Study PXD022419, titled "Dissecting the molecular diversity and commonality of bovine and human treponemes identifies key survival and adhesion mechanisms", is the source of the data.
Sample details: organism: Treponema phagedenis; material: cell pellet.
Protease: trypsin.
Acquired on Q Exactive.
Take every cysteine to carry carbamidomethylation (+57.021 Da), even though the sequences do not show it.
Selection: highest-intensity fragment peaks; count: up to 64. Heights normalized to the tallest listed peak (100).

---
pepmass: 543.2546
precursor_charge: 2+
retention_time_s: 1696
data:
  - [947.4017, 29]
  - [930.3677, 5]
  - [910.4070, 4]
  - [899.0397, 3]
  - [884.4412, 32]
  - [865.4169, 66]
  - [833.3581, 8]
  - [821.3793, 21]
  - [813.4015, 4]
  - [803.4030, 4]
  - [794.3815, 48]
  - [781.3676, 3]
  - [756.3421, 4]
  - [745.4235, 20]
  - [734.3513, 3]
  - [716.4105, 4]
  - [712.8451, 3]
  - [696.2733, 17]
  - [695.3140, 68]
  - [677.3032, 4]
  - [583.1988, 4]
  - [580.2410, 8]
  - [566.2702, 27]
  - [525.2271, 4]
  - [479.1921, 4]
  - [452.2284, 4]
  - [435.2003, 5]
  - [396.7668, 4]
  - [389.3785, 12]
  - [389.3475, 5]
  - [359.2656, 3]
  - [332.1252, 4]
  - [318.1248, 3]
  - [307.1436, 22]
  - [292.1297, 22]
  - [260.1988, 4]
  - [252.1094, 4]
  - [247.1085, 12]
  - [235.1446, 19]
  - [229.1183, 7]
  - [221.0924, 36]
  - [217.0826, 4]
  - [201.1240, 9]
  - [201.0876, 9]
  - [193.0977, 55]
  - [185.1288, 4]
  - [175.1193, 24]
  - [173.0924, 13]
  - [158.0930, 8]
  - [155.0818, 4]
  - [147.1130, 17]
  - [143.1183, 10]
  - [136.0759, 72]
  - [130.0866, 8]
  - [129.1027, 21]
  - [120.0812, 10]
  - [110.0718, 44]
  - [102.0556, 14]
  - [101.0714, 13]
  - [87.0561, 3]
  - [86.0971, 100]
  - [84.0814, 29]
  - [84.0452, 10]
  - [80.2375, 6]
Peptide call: GYAVENNYR - 99%
Modified residues: none
Chemical formula: C47H68N14O16
Calculated mass: 1084.4938 Da
Precursor error: +0.8 ppm
Matched intensity: 46%
Measured neutral mass: 1084.495 Da
Residues the ladder does not order: G1-Y2, N7-Y8
What each peak is:
84.0452  immonium E-H2O
87.0561  immonium N
102.0556  immonium E
136.0759  immonium Y
158.0930  y1-NH3
175.1193  y1
193.0977  a2
201.1240  internal VE-CO
221.0924  b2
229.1183  internal VE
292.1297  b3
435.2003  y3-NH3
452.2284  y3
566.2702  y4
677.3032  y5-H2O
695.3140  y5
794.3815  y6
865.4169  y7